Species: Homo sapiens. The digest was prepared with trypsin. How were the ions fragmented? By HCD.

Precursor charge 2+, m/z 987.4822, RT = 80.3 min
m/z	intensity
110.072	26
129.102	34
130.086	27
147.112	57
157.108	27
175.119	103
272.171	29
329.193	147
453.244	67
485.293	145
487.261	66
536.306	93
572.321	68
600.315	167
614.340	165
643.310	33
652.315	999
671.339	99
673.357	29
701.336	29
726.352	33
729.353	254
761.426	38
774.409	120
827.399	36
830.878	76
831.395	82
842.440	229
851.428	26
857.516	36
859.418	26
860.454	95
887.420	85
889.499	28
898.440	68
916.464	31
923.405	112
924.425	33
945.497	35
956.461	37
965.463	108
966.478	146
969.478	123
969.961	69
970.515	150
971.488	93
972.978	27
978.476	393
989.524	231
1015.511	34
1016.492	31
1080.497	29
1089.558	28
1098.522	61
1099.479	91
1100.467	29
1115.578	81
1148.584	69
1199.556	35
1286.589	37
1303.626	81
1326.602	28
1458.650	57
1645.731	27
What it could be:
* LSLGQGDSTEAATEERGPR (very strong)
Elemental formula: C79H132N26O33
Monoisotopic mass: 1972.9450 Da
Backbone bonds with an ion: 9 of 18
Source protein: Protein FAM83H (FAM83H, Q6ZRV2)
Position in protein: 1002-1020
Taxon: Homo sapiens
Order taken from the database: L1-S2, G4-D7, S8-T9, E10-E14
Annotation: 652.315 [y12²⁺], 978.476 [p-H2O²⁺], 614.340 [y5], 329.193 [y3], 485.293 [y4], 969.478 [y9-NH3], 175.119 [y1], 671.339 [b7], 887.420 [y17²⁺], 1303.626 [y12], 830.878 [y16²⁺], 898.440 [y8-NH3], 1098.522 [y10-NH3], 1458.650 [y14-NH3], 1286.589 [y12-NH3], 827.399 [y7-NH3], 1199.556 [y11-NH3], 643.310 [y12-H2O²⁺], 726.352 [y6-NH3], 272.171 [y2], 157.108 [y1-H2O], 859.418 [b9]